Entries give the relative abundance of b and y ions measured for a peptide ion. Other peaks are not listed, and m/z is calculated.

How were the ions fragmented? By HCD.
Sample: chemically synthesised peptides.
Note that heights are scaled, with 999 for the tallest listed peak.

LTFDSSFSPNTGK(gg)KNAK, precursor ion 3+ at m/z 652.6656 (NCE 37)
pico 147.113 intens. 270 = y1
pico 215.139 intens. 390 = b2
pico 218.150 intens. 130 = y2
pico 332.193 intens. 230 = y3
pico 460.288 intens. 220 = y4
pico 487.773 intens. 90 = y8(2+)
pico 536.299 intens. 649 = y9(2+)
pico 579.815 intens. 330 = y10(2+)
pico 653.349 intens. 100 = y11(2+)
pico 696.865 intens. 90 = y12(2+)
pico 702.426 intens. 70 = y5
pico 740.381 intens. 170 = y13(2+)
pico 759.447 intens. 370 = y6
pico 797.895 intens. 80 = y14(2+)
pico 860.495 intens. 230 = y7
pico 871.429 intens. 70 = y15(2+)
pico 905.442 intens. 50 = b16(2+)
pico 974.538 intens. 190 = y8
pico 1071.591 intens. 999 = y9
pico 1158.623 intens. 380 = y10
pico 1305.691 intens. 90 = y11

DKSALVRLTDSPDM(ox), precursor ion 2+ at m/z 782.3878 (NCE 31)
pico 166.053 intens. 290 = y1
pico 244.129 intens. 330 = b2
pico 281.080 intens. 160 = y2
pico 331.161 intens. 150 = b3
pico 378.133 intens. 999 = y3
pico 402.198 intens. 110 = b4
pico 442.272 intens. 40 = b8(2+)
pico 465.165 intens. 410 = y4
pico 515.282 intens. 80 = b5
pico 550.309 intens. 40 = b10(2+)
pico 580.192 intens. 50 = y5
pico 593.825 intens. 80 = b11(2+)
pico 614.351 intens. 80 = b6
pico 642.351 intens. 90 = b12(2+)
pico 681.240 intens. 40 = y6
pico 699.865 intens. 360 = b13(2+)
pico 724.874 intens. 140 = y13(2+)
pico 770.452 intens. 120 = b7
pico 794.324 intens. 40 = y7
pico 883.536 intens. 80 = b8
pico 950.425 intens. 190 = y8
pico 984.584 intens. 150 = b9
pico 1049.493 intens. 250 = y9
pico 1099.611 intens. 480 = b10
pico 1162.577 intens. 170 = y10
pico 1186.643 intens. 440 = b11
pico 1233.614 intens. 170 = y11
pico 1320.646 intens. 400 = y12
pico 1398.722 intens. 90 = b13

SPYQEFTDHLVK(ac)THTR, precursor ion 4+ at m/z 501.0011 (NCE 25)
pico 175.119 intens. 10 = y1
pico 185.092 intens. 290 = b2
pico 276.167 intens. 20 = y2
pico 342.693 intens. 20 = y5(2+)
pico 345.202 intens. 160 = y8(3+)
pico 348.155 intens. 60 = b3
pico 383.544 intens. 20 = y9(3+)
pico 392.227 intens. 80 = y6(2+)
pico 413.226 intens. 50 = y3
pico 417.226 intens. 30 = y10(3+)
pico 448.769 intens. 90 = y7(2+)
pico 466.249 intens. 220 = y11(3+)
pico 476.214 intens. 60 = b4
pico 509.263 intens. 220 = y12(3+)
pico 514.273 intens. 90 = y4
pico 517.299 intens. 110 = y8(2+)
pico 551.950 intens. 240 = y13(3+)
pico 553.233 intens. 60 = b9(2+)
pico 574.812 intens. 100 = y9(2+)
pico 605.257 intens. 60 = b5
pico 606.304 intens. 999 = y14(3+)
pico 609.775 intens. 40 = b10(2+)
pico 625.336 intens. 140 = y10(2+)
pico 638.655 intens. 230 = y15(3+)
pico 684.379 intens. 70 = y5
pico 698.870 intens. 180 = y11(2+)
pico 763.392 intens. 539 = y12(2+)
pico 783.447 intens. 70 = y6
pico 827.421 intens. 90 = y13(2+)
pico 896.531 intens. 20 = y7
pico 968.400 intens. 20 = b8

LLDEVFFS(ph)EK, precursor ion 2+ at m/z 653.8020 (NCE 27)
pico 147.113 intens. 200 = y1
pico 227.175 intens. 639 = b2
pico 342.202 intens. 310 = b3
pico 443.154 intens. 130 = y3
pico 471.245 intens. 190 = b4
pico 570.313 intens. 120 = b5
pico 737.291 intens. 350 = y5
pico 836.359 intens. 320 = y6
pico 965.402 intens. 110 = y7
pico 1080.429 intens. 999 = y8
pico 1193.513 intens. 120 = y9

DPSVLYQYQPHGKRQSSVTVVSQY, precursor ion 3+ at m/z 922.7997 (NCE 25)
pico 182.081 intens. 151 = y1
pico 213.087 intens. 94 = b2
pico 300.119 intens. 207 = b3
pico 310.140 intens. 358 = y2
pico 397.172 intens. 264 = y3
pico 399.187 intens. 189 = b4
pico 496.240 intens. 75 = y4
pico 512.271 intens. 320 = b5
pico 595.309 intens. 19 = y5
pico 675.335 intens. 113 = b6
pico 719.886 intens. 19 = y13(2+)
pico 803.393 intens. 75 = b7
pico 836.942 intens. 113 = y15(2+)
pico 900.971 intens. 38 = y16(2+)
pico 966.457 intens. 57 = b8
pico 982.503 intens. 189 = y17(2+)
pico 1036.021 intens. 94 = b18(2+)
pico 1046.532 intens. 170 = y18(2+)
pico 1086.545 intens. 113 = b19(2+)
pico 1128.064 intens. 584 = y19(2+)
pico 1136.079 intens. 471 = b20(2+)
pico 1184.606 intens. 622 = y20(2+)
pico 1185.614 intens. 999 = b21(2+)
pico 1229.130 intens. 245 = b22(2+)
pico 1234.140 intens. 94 = y21(2+)
pico 1277.656 intens. 94 = y22(2+)
pico 1293.159 intens. 94 = b23(2+)

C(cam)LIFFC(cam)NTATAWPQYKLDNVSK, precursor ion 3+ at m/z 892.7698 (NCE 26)
pico 147.113 intens. 20 = y1
pico 234.145 intens. 50 = y2
pico 274.122 intens. 679 = b2
pico 333.213 intens. 20 = y3
pico 387.206 intens. 470 = b3
pico 447.256 intens. 50 = y4
pico 534.274 intens. 80 = b4
pico 562.283 intens. 10 = y5
pico 596.322 intens. 180 = y10(2+)
pico 675.367 intens. 40 = y6
pico 681.343 intens. 30 = b5
pico 689.362 intens. 40 = y11(2+)
pico 724.880 intens. 20 = y12(2+)
pico 775.404 intens. 30 = y13(2+)
pico 803.462 intens. 20 = y7
pico 810.923 intens. 40 = y14(2+)
pico 861.446 intens. 30 = y15(2+)
pico 918.468 intens. 110 = y16(2+)
pico 955.416 intens. 20 = b7
pico 966.525 intens. 20 = y8
pico 998.483 intens. 380 = y17(2+)
pico 1072.017 intens. 470 = y18(2+)
pico 1145.552 intens. 999 = y19(2+)
pico 1191.637 intens. 420 = y10
pico 1202.094 intens. 430 = y20(2+)
pico 1258.636 intens. 10 = y21(2+)
pico 1299.586 intens. 20 = b11
pico 1377.716 intens. 130 = y11
pico 1448.753 intens. 40 = y12
pico 1549.801 intens. 60 = y13
pico 1620.838 intens. 30 = y14
pico 1721.886 intens. 20 = y15

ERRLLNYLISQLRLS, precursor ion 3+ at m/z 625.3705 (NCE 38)
pico 106.050 intens. 143 = y1
pico 219.134 intens. 71 = y2
pico 221.630 intens. 214 = b3(2+)
pico 375.235 intens. 71 = y3
pico 391.735 intens. 214 = b6(2+)
pico 442.252 intens. 143 = b3
pico 473.267 intens. 250 = b7(2+)
pico 488.319 intens. 143 = y4
pico 529.809 intens. 392 = b8(2+)
pico 586.351 intens. 250 = b9(2+)
pico 616.378 intens. 214 = y5
pico 629.867 intens. 143 = b10(2+)
pico 693.896 intens. 357 = b11(2+)
pico 703.410 intens. 999 = y6
pico 750.438 intens. 143 = b12(2+)
pico 816.494 intens. 820 = y7
pico 929.578 intens. 250 = y8
pico 945.526 intens. 71 = b7
pico 1092.641 intens. 36 = y9

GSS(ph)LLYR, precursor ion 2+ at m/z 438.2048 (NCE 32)
pico 145.061 intens. 30 = b2
pico 175.119 intens. 240 = y1
pico 338.182 intens. 430 = y2
pico 451.266 intens. 999 = y3
pico 564.350 intens. 529 = y4

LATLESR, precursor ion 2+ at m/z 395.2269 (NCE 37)
pico 175.119 intens. 340 = y1
pico 185.128 intens. 320 = b2
pico 252.642 intens. 10 = y4(2+)
pico 262.151 intens. 999 = y2
pico 286.176 intens. 60 = b3
pico 391.194 intens. 509 = y3
pico 504.278 intens. 390 = y4
pico 605.325 intens. 859 = y5
pico 676.362 intens. 579 = y6

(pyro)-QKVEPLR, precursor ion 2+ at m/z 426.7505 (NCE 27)
pico 175.119 intens. 100 = y1
pico 240.134 intens. 440 = b2
pico 288.203 intens. 20 = y2
pico 339.203 intens. 270 = b3
pico 371.235 intens. 20 = y6(2+)
pico 385.256 intens. 999 = y3
pico 468.245 intens. 220 = b4
pico 514.298 intens. 430 = y4
pico 613.367 intens. 440 = y5
pico 678.382 intens. 20 = b6

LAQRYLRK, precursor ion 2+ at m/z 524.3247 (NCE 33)
pico 147.113 intens. 450 = y1
pico 185.128 intens. 250 = b2
pico 303.214 intens. 120 = y2
pico 313.187 intens. 80 = b3
pico 416.298 intens. 110 = y3
pico 432.264 intens. 120 = y6(2+)
pico 451.272 intens. 999 = b7(2+)
pico 467.783 intens. 80 = y7(2+)
pico 469.288 intens. 240 = b4
pico 579.361 intens. 310 = y4
pico 632.352 intens. 190 = b5
pico 745.436 intens. 420 = b6

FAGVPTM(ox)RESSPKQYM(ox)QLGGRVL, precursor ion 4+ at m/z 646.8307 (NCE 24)
pico 132.102 intens. 11 = y1
pico 219.113 intens. 154 = b2
pico 276.134 intens. 154 = b3
pico 375.203 intens. 88 = b4
pico 501.314 intens. 44 = y5
pico 703.385 intens. 11 = y12(2+)
pico 737.373 intens. 999 = y19(3+)
pico 770.396 intens. 33 = y20(3+)
pico 789.403 intens. 505 = y21(3+)
pico 790.417 intens. 110 = y14(2+)
pico 813.082 intens. 121 = y22(3+)

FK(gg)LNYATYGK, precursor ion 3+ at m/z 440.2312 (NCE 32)
pico 147.113 intens. 280 = y1
pico 204.134 intens. 979 = y2
pico 309.174 intens. 30 = b4(2+)
pico 367.198 intens. 629 = y3
pico 390.214 intens. 150 = b2
pico 468.245 intens. 999 = y4
pico 503.298 intens. 120 = b3
pico 539.282 intens. 490 = y5
pico 617.341 intens. 280 = b4
pico 702.346 intens. 100 = y6
pico 780.404 intens. 250 = b5
pico 816.389 intens. 60 = y7